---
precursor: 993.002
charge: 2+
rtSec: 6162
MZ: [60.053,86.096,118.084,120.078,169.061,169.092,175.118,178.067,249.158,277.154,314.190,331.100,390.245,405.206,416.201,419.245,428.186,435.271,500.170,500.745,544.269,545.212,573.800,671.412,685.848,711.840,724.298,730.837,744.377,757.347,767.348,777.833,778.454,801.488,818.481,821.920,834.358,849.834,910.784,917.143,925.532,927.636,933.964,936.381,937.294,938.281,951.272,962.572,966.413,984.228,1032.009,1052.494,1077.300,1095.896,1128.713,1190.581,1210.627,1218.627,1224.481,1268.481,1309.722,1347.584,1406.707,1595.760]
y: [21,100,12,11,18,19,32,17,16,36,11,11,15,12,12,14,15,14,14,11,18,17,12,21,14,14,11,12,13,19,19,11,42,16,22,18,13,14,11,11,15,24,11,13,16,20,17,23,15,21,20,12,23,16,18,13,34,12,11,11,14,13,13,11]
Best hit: YLLPALFDPSTSTC[Carbamidomethyl]STLV
Match confidence: 0.99
Modified residues: carbamidomethylation on C14
Chemical formula: C90H141N19O29S
Share of listed intensity explained: 27%
Cleavages seen: 9 of 17
Protein: Protein EXORDIUM (L484_012732, W9RWH6)
Protein positions: 300-317
Observed mass: 1983.989 Da
Marked peaks: imm. L/I at 86.096, y1 at 118.084, a2 at 249.158, b2 at 277.154, b3 at 390.245, y4 at 419.245, b6 at 671.412, y7 at 767.348, b7 at 818.481, y10 at 1052.494, b11 at 1218.627, b13 at 1406.707, y15 at 1595.760

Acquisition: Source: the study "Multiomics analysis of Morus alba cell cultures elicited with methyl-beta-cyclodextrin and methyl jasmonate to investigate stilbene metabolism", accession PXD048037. The sample was obtained from Morus alba. Sample details: material: suspension culture cells; extract: total protein, phenol extraction, tryptic digest; treatment: control (unelicited); time: 24 h. Protein cleavage by trypsin. The measurements used 6550 iFunnel Q-TOF LC/MS as the mass spectrometer and CID for fragmentation.